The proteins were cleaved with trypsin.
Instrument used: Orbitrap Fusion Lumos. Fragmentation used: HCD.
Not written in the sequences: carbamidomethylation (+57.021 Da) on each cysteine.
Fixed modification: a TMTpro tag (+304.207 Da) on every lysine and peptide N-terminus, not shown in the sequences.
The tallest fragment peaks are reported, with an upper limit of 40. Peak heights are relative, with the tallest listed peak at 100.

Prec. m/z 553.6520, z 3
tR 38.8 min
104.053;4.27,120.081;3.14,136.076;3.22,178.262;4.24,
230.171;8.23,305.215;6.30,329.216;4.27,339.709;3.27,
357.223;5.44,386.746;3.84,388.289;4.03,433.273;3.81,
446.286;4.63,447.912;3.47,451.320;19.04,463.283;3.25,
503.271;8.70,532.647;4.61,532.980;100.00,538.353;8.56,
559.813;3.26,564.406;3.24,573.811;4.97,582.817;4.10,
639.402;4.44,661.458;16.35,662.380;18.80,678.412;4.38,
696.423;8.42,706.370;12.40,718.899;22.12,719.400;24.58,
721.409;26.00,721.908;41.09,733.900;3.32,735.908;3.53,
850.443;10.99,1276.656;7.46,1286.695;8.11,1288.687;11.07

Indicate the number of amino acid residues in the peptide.
Residue count: 11.

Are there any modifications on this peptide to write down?
Nope.

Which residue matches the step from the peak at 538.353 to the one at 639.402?
That is a gap of 101.049, so it matches threonine (T) (residue mass 101.048).

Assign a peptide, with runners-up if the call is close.
- GTAQMGLGTSK	very high

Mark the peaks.
| m/z | ion |
|---|---|
| 104.053 | imm(M) |
| 305.215 | whole tag |
| 339.709 | y4-H2O++ |
| 451.320 | y1+ |
| 463.283 | b2+ |
| 538.353 | y2+ |
| 639.402 | y3+ |
| 662.380 | b4+ |
| 678.412 | y4-H2O+ |
| 696.423 | y4+ |
| 850.443 | b6+ |

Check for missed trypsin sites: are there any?
No, none.

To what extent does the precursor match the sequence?
m/z (calc) = 553.6512; error = +1.4 ppm.

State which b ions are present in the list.
b2, b4 and b6.